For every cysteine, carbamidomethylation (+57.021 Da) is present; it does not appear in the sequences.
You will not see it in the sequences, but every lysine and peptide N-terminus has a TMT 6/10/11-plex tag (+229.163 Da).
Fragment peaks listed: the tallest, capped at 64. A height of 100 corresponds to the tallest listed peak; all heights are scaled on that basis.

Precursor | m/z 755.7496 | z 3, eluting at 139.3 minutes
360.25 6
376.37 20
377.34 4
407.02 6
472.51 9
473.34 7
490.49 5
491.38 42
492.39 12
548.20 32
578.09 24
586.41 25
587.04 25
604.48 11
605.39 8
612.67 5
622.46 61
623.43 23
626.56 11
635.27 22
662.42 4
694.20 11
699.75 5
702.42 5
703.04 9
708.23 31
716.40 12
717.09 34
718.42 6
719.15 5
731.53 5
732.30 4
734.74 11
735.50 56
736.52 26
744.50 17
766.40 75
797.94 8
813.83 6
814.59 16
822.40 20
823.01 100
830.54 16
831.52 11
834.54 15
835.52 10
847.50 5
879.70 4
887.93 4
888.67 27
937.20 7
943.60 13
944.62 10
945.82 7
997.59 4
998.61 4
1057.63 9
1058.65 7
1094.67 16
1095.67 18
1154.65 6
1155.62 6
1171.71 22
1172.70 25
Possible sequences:
1. QGTAGSVINNPYVIMDK [99%]
Modified residues: only the fixed ones
Formula: C94[13C]8H167N23[15N]2O30S
Monoisotopic mass: 2264.2240 Da
Intensity explained: 55%
Bond coverage: 11 of 16
Species: Homo sapiens
Order not fixed by the main ion series: Q1-S6
Identified fragments:
y1: 376.37
y1 M+1: 377.34
b8^2+: 472.51
y2: 491.38
y2 M+1: 492.39
y7^2+: 548.20
b10^2+: 586.41
y3: 622.46
y3 M+1: 623.43
b11^2+: 635.27
b12^2+: 716.40
b6: 731.53
y4: 735.50
y4 M+1: 736.52
b13^2+: 766.40
b14^2+: 822.40
b7: 830.54
b7 M+1: 831.52
y5: 834.54
y5 M+1: 835.52
b8: 943.60
b8 M+1: 944.62
y6: 997.59
b9: 1057.63
b9 M+1: 1058.65
y7: 1094.67
b10-NH3: 1154.65
b10-NH3 M+1: 1155.62
b10: 1171.71

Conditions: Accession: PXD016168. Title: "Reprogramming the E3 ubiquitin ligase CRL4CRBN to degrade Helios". The sample was prepared from Homo sapiens. Conditions of this sample: run type: fraction series; strain: Jurkat; material: cells; health: T-cell acute lymphoblastic leukemia cell line; time: 4 hours; tmt channels: vehicle (DMSO) x3, ALV1 1 µM, ALV2 1 µM; fraction: 9. Proteolytic enzyme: trypsin. Acquisition: CID on Orbitrap Fusion Lumos. Fragments were measured at unit resolution, so match them within 0.5 m/z.